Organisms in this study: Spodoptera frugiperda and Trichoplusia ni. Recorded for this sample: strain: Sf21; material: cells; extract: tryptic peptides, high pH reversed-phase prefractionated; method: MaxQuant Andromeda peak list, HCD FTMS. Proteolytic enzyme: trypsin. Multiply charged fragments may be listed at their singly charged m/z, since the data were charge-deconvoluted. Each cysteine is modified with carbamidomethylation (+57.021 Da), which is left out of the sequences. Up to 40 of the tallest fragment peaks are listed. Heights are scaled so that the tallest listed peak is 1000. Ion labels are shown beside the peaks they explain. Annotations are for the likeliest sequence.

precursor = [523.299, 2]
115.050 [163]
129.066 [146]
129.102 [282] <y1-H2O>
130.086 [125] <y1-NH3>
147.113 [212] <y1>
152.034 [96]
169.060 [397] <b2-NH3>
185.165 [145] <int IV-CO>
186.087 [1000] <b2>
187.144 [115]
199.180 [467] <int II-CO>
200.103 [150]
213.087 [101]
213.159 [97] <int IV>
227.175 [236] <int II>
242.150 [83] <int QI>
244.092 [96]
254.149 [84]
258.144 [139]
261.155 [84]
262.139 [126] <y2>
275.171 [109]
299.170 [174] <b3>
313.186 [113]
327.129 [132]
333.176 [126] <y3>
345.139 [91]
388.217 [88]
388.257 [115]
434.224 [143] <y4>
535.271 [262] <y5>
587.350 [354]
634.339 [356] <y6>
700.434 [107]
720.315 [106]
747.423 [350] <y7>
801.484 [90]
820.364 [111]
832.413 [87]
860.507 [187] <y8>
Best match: GQIIVTTADK (0.99)
PTMs: none
Molecular formula: C45H80N12O16
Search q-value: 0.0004
Residues whose order the peaks leave open: G1-Q2